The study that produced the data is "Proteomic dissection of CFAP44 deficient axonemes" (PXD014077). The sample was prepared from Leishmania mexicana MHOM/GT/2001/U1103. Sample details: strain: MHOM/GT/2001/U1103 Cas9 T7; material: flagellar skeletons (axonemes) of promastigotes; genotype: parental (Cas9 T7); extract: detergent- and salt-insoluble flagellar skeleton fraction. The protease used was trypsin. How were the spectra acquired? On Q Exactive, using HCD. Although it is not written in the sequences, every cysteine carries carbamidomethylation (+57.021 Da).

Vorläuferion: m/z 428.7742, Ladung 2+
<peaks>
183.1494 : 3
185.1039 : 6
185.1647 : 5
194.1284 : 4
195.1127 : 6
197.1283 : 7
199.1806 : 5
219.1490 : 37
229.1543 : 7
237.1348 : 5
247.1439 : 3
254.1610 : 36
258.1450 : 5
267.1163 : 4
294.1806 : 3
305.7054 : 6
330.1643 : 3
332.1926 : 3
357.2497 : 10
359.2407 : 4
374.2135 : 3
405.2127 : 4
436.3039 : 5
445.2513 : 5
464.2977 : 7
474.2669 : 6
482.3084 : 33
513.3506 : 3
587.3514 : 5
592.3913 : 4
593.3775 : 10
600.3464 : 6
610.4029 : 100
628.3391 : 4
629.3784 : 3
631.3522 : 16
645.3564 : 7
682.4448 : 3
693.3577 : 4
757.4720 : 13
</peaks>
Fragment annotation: 357.2497: y3+ +PLK; 513.3506: y4+ +R; 610.4029: y5+ +P; 305.7054: y5++; 757.4720: y6+ +F; 247.1439: b2+ +VF; 593.3775: y5-NH3+; 219.1490: a2+; 254.1610: internal-PR; 464.2977: internal-PRPL
Interpretation: VFPRPLK
Est. probability: 0.99
Next best: nothing close
Chemical formula: C42H69N11O8
Calculated mass: 855.5331 Da
Precursor error: +0.9 ppm
Matched intensity: 56%
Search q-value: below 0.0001
Protein's organism: Leishmania mexicana
Precursor neutral mass: 855.534 Da